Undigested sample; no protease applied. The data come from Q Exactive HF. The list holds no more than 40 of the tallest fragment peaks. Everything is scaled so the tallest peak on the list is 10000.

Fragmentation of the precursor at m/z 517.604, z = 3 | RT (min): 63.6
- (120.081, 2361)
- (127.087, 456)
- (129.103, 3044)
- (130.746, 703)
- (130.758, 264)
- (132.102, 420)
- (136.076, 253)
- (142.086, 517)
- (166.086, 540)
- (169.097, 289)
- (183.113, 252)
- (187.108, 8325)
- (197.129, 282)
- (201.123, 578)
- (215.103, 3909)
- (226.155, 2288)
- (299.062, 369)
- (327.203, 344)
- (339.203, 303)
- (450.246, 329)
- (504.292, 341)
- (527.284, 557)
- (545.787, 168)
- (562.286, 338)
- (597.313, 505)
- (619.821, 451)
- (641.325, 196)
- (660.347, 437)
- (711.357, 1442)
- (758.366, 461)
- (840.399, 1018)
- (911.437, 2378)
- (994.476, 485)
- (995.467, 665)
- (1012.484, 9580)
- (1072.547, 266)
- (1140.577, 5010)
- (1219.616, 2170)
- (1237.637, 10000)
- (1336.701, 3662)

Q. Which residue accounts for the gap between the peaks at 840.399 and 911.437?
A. The gap equals 71.038 and corresponds to alanine (A), which has a residue mass of 71.037.

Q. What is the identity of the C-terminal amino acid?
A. Phenylalanine, i.e. F.

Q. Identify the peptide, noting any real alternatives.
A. DVVPKTAENFRQF
How sure: 99%

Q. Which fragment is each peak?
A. 120.081 imm(F); 166.086 y1; 187.108 a2; 197.129 int. VP; 215.103 b2; 226.155 int. PK; 327.203 int. PKT; 450.246 y3; 527.284 int. PKTAE; 597.313 y4; 641.325 int. PKTAEN; 711.357 y5; 840.399 y6; 911.437 y7; 994.476 y8-H2O; 995.467 y8-NH3; 1012.484 y8; 1140.577 y9; 1219.616 y10-H2O; 1237.637 y10; 1336.701 y11

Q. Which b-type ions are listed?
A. b2.